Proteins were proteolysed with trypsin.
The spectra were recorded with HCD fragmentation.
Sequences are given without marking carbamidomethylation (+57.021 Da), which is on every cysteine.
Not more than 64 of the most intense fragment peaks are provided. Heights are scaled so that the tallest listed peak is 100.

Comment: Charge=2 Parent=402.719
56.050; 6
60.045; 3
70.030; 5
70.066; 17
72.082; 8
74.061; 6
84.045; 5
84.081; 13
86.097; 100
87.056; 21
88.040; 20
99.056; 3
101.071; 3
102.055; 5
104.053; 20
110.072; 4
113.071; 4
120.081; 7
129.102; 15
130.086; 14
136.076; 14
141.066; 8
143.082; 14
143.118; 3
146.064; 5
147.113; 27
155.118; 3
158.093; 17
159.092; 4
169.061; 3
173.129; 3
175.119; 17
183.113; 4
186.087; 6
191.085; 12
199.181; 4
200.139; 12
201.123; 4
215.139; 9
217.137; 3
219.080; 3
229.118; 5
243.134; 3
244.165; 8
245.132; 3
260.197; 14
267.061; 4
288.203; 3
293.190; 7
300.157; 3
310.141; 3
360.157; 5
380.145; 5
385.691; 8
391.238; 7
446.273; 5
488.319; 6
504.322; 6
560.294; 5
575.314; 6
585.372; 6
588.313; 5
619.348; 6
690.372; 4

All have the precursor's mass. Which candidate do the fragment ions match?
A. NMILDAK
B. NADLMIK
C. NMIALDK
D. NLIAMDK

Result: B, NADLMIK.

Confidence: 99%
Fragment assignments:
Imm-K-NH3	84.081
Imm-L/I	86.097
a1	87.056
Imm-D	88.040
Imm-M	104.053
y1-H2O	129.102
y1-NH3	130.086
y1	147.113
a2	158.093
b2-NH3	169.061
b2	186.087
int DL-CO	201.123
int LM-CO	217.137
int DL	229.118
int LM	245.132
y2	260.197
int ADL	300.157
int DLM	360.157
y3	391.238
y4	504.322
y5	619.348